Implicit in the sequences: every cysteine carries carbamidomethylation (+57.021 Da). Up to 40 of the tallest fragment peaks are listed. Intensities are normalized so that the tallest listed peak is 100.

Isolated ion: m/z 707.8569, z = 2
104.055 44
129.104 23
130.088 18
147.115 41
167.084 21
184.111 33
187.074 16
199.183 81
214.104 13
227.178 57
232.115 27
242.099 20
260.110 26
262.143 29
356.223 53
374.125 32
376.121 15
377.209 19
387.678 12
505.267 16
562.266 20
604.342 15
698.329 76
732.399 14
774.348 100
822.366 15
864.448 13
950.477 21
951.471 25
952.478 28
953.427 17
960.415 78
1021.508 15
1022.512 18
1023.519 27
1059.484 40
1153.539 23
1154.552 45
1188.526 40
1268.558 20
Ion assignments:
199.183 a2
227.178 b2
356.223 b3
387.678 y7^2+
562.266 y5
774.348 y7
960.415 y9
1059.484 y10
1188.526 y11
Proposed peptide: LIEVGEPDSEGNR 90%
Mods: none
Molecular formula: C58H95N17O24
Matched intensity: 39%
From protein: Pyruvate carboxylase (RAK27_16805, A0AAW9K6R5)
Protein's organism: Carnobacterium maltaromaticum
Order not shown by the fragments: G5-E6, P7-D8, S9-R13
Another precursor seems to contribute: QMMASMQVQTEK/2 at m/z 706.33, with y1 147.115, b2 260.110, y3 377.209, y4 505.267, y5 604.342, y6 732.399, y8 950.477, y9 1021.508

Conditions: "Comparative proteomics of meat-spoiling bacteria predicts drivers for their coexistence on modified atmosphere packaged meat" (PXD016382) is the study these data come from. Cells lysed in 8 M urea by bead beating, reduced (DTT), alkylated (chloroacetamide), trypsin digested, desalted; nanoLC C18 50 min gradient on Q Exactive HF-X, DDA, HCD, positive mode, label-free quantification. Conditions of this sample: material: bacterial cells; medium: meat simulation medium; time: exponential growth phase. Protease used: trypsin. The spectra come from Q Exactive HF-X, and fragmentation was by HCD.